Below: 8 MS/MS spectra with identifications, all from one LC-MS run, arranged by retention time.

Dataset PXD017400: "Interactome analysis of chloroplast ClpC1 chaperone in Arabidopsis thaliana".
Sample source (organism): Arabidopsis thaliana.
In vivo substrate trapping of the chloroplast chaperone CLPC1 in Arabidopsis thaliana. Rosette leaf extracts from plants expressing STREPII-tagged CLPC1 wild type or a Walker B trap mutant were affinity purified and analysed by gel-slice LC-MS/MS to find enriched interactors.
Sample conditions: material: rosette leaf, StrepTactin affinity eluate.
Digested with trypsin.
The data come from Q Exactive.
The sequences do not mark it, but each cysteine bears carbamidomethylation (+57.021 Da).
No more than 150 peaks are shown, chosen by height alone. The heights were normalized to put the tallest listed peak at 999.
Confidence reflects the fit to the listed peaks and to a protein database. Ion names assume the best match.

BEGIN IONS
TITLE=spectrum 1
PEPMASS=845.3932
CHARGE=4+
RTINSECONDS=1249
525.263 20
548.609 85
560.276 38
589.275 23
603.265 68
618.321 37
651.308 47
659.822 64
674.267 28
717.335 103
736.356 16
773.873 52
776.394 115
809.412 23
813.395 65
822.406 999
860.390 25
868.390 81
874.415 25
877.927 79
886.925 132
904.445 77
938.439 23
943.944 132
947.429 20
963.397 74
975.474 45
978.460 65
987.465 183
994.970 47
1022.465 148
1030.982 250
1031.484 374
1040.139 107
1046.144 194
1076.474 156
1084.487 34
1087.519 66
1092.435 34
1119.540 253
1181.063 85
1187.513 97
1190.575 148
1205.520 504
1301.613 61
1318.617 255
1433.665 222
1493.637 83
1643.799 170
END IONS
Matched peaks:
y16^3+	548.61
y11^2+	560.28
b6	589.28
b11^2+	603.27
y5	618.32
y13-17^2+	651.31
y13^2+	659.82
y14^2+	717.34
y15^2+	773.87
y7	776.39
y16-18^2+	813.40
y16^2+	822.41
b16^2+	868.39
y17-18^2+	877.93
y17^2+	886.93
y8	904.45
y18^2+	943.94
b9	947.43
y9	975.47
y19-18^2+	978.46
y19^2+	987.47
b19-17^2+	1022.47
y20^2+	1030.98
y20^2+ iso1	1031.48
y30^3+	1046.14
b10	1076.47
y21^2+	1087.52
y11	1119.54
b11-18	1187.51
y12	1190.58
b11	1205.52
y13-17	1301.61
b12	1318.62
y14	1433.67
y16	1643.80
Putative IDs:
  IETSTGKDDEEISSNEPIDQASGAQGTGEEKR: 0.99
Mods: none
Formula: C135H220N40O61
Intensity explained: 90%

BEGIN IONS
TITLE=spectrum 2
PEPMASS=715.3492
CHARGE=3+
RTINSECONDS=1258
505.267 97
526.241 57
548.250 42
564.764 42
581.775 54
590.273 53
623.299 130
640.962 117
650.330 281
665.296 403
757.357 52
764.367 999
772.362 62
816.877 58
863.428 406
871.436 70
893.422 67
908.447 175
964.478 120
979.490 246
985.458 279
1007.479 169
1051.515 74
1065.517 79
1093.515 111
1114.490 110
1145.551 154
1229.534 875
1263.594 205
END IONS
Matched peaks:
y5	505.27
b11-18^2+	581.78
y6	665.30
y7	764.37
y8	863.43
b8	908.45
y9	964.48
b9	979.49
y10	1051.52
b10	1093.52
b12-18	1263.59
Putative IDs:
  VTNVVHEEANSTVVCSDGVK: 0.90
Mods: only the fixed ones
Formula: C88H146N26O34S
Intensity explained: 52%

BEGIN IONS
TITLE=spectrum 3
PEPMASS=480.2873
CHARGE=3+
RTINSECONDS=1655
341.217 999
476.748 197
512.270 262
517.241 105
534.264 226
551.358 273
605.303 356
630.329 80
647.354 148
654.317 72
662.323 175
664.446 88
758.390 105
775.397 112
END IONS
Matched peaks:
y3	341.22
b4-17	517.24
b4	534.26
y5	551.36
b5-17	630.33
b5	647.35
y6	664.45
b6-17	758.39
b6	775.40
Putative IDs:
  NKYQIQIPLPPK: 0.90
Mods: none
Formula: C68H111N17O17
Intensity explained: 67%

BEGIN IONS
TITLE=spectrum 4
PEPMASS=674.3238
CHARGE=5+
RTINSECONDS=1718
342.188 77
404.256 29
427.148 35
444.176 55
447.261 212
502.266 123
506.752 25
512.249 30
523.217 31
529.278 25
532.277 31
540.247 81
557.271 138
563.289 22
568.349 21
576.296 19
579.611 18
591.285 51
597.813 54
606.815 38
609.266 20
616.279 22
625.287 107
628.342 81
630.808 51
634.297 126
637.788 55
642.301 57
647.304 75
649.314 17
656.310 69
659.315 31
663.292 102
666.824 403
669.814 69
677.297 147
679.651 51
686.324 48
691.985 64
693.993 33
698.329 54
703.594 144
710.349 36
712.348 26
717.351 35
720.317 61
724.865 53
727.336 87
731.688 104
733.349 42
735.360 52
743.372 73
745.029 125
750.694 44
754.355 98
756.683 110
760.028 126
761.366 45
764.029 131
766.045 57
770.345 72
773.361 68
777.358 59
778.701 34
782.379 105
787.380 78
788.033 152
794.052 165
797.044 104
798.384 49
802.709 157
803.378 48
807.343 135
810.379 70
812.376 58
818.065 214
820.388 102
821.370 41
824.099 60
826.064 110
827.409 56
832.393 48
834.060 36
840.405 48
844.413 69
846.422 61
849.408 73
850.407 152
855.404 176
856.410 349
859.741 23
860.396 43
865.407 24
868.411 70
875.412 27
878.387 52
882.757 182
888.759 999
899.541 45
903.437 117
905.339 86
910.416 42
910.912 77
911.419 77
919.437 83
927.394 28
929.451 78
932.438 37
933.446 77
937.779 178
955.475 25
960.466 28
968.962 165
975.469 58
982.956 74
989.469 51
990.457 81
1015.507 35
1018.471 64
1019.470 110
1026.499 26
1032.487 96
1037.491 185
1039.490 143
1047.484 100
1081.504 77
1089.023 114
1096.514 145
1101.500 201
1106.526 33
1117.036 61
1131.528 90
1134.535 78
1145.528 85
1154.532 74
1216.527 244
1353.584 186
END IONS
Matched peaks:
y4	404.26
a5	529.28
b5-17	540.25
b5	557.27
y6	628.34
y12^2+	677.30
b6-18	686.32
y7	743.37
y21^3+	756.68
y14^2+	777.36
y23^3+	818.07
b16-18^2+	849.41
y16^2+	855.40
y24^3+	856.41
y25^3+	888.76
y17-18^2+	910.42
y17-17^2+	910.91
y17-17^2+ iso1	911.42
y17^2+	919.44
y8	929.45
y26^3+	937.78
y18^2+	968.96
y27^3+	975.47
y19^2+	1037.49
y10	1101.50
y21^2+	1134.54
y11	1216.53
y12	1353.58
Putative IDs:
  SQNNLFPDAIGHHVQGVTVHDGDWDSHGSIK: 0.99
Mods: none
Formula: C146H215N45O48
Intensity explained: 35%

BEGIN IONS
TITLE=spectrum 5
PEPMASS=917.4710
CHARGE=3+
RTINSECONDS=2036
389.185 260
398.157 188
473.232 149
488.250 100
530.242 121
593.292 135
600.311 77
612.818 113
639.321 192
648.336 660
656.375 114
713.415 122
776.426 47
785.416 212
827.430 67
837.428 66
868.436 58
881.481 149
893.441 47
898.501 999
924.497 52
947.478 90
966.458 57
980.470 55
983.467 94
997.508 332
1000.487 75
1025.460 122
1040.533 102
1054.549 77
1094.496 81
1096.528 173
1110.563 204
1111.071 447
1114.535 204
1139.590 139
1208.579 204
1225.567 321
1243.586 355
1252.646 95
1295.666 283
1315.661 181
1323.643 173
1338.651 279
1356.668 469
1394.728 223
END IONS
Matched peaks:
y4	473.23
y5	530.24
b12^2+	612.82
b13-18^2+	639.32
b13^2+	648.34
b7	656.38
b8	785.42
b9-17	881.48
b9	898.50
y9-17	983.47
b19^2+	997.51
y9	1000.49
y10-18	1096.53
b11	1110.56
b21^2+	1111.07
y10	1114.54
b22^2+	1139.59
y11-18	1225.57
y11	1243.59
b24^2+	1252.65
b13	1295.67
y12-18	1338.65
y12	1356.67
b14	1394.73
Putative IDs:
  ANAGTKLEIPDNAVLENKDINGPEDL: 0.99
Mods: none
Formula: C117H192N32O44
Intensity explained: 73%

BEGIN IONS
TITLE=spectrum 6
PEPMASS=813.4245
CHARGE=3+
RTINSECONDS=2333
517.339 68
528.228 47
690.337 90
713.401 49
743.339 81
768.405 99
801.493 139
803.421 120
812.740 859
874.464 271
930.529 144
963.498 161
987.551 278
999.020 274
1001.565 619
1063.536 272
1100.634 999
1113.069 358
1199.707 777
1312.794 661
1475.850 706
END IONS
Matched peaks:
y4	517.34
y7	801.49
y8	930.53
y17^2+	963.50
y18^2+	999.02
y9	1001.57
y19^2+	1063.54
y10	1100.63
y20^2+	1113.07
y11	1199.71
y12	1312.79
y13	1475.85
Putative IDs:
  NVVEADDGYYLVVAENGLKLEK: 0.99
Mods: none
Formula: C109H172N26O37
Intensity explained: 73%

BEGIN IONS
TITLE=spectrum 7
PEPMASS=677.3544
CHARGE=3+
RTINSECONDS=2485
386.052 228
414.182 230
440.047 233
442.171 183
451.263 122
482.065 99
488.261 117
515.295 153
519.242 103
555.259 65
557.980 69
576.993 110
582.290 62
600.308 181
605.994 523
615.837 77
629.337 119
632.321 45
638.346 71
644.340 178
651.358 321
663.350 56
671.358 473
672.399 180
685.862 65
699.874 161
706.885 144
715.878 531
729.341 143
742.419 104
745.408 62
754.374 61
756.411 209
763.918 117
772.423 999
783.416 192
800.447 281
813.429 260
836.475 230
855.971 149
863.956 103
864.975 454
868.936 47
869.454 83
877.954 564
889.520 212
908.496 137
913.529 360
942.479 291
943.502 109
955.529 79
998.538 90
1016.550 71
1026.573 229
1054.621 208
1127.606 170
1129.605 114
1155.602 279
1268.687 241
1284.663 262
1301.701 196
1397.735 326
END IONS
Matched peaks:
y7^2+	451.26
y4	519.24
y15^3+	576.99
b6-18	582.29
b6	600.31
y10^2+	615.84
y5	632.32
y17^3+	644.34
y11^2+	651.36
parent-18^3+	671.36
b13^2+	699.87
y12-18^2+	706.89
y12^2+	715.88
b7	729.34
y6	745.41
b14^2+	756.41
y13-17^2+	763.92
y13^2+	772.42
b15^2+	813.43
y14^2+	836.48
y15-18^2+	855.97
y15^2+	864.98
b16-18^2+	868.94
b16-17^2+	869.45
b16^2+	877.95
y16^2+	908.50
b17^2+	942.48
y8-18	998.54
y8	1016.55
y9	1129.61
y11-17	1284.66
y11	1301.70
Putative IDs:
  [+42.0106]-GDSGKLEATIDRLLNEEK: 0.99
Mods: acetylation on the N-terminus
Formula: C85H144N24O33
Intensity explained: 57%
Probably co-isolated: TFLAGEENLLSNLNPAATR/3 at m/z 677.69, with y5 515.30, y6 629.34, y7 742.42, y9 943.50

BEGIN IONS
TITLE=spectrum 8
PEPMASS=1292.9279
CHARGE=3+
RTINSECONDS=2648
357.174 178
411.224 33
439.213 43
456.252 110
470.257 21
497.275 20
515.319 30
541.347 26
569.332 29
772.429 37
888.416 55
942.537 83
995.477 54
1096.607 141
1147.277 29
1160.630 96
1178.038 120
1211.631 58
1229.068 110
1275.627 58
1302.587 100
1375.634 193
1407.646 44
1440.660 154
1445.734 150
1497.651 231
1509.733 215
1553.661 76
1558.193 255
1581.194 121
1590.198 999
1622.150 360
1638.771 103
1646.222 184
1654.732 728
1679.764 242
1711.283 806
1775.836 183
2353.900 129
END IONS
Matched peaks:
b3	357.17
b4-17	439.21
b4	456.25
b5	569.33
y6	772.43
y15^2+	888.42
y8	942.54
y17^2+	995.48
y10-64	1096.61
y10	1160.63
y20^2+	1178.04
y11-64	1211.63
y11	1275.63
y23^2+	1375.63
y13-64	1445.73
y25^2+	1497.65
y13	1509.73
y27-64^2+	1558.19
y27-18^2+	1581.19
y27^2+	1590.20
y14	1638.77
y28-17^2+	1646.22
y28^2+	1654.73
y29^2+	1711.28
y15	1775.84
Putative IDs:
  LNEVLEGQDEFFTSYDDVHESFDAM[+15.9949]GLQENLLR: 0.90
Mods: oxidation on M25
Formula: C169H250N42O61S
Intensity explained: 79%